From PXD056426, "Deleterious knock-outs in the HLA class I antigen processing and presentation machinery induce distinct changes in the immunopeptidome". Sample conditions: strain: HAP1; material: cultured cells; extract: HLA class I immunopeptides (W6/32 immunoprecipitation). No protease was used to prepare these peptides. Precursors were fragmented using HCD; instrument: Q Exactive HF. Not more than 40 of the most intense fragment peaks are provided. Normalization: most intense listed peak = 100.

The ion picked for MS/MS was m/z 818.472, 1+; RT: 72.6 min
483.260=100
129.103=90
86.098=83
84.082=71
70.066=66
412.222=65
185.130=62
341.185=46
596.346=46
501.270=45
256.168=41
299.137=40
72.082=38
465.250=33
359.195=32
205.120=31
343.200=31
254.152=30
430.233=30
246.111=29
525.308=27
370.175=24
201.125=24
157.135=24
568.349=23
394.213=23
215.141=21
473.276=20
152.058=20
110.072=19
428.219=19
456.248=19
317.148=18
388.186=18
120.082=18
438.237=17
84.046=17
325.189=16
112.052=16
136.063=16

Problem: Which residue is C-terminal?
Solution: V, that is, valine.

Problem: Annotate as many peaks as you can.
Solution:
483.260  b6-H2O
86.098  L/I immonium
185.130  b2
596.346  b7-H2O
501.270  b6
256.168  b3
72.082  V immonium
359.195  internal-SGTL
205.120  y2
343.200  b4
246.111  internal-SGT
157.135  a2
473.276  a6
317.148  internal-ASGT
325.189  b4-H2O

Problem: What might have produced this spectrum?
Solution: ALASGTLSV (confidence 98%)

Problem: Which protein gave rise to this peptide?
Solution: ADAMTS-like protein 1 (ADAMTSL1, Q8N6G6), residues 1190 to 1198.

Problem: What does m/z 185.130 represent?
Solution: mz=185.130; ion=b2; description=the first 2 residues (AL), charge 1+

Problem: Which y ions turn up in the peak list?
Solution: y2.

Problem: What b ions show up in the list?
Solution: b2, b3, b4 and b6.